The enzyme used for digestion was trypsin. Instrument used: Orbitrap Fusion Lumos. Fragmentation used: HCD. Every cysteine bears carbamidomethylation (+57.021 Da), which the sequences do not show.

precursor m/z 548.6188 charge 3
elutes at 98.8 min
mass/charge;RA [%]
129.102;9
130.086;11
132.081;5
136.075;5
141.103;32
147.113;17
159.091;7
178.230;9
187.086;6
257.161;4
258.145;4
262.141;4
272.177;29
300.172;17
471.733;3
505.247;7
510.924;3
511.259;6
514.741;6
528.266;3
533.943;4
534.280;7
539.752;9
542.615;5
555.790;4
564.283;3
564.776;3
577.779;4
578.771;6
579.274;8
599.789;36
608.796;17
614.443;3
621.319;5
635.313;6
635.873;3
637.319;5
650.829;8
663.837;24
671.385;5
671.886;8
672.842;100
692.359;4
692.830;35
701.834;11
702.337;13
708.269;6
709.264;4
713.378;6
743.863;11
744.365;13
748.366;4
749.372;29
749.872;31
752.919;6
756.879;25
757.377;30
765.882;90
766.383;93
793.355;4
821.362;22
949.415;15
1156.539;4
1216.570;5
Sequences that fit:
1. LWAYLTIEQLLDK, carrying a calcium ion in place of two protons (+37.947 Da) at an undetermined site 90%
Precursor neutral mass: 1642.835 Da
Peak assignments:
| m/z | ion |
|---|---|
| 129.10 | y1-H2O+ |
| 130.09 | y1-NH3+ |
| 136.08 | imm(Y) |
| 147.11 | y1+ |
| 159.09 | imm(W) |
| 262.14 | y2+ |
| 272.18 | a2+ |
| 300.17 | b2+ |
| 510.92 | y12+++ |
| 542.62 | precursor-H2O+++ |
| 555.79 | y9++ |
| 637.32 | y10++ |
| 663.84 | y11-H2O++ |
| 672.84 | y11++ |
| 756.88 | y12-H2O++ |
| 757.38 | y12-H2O++ isotope |
| 765.88 | y12++ |
| 766.38 | y12++ isotope |
| 1156.54 | b9+ |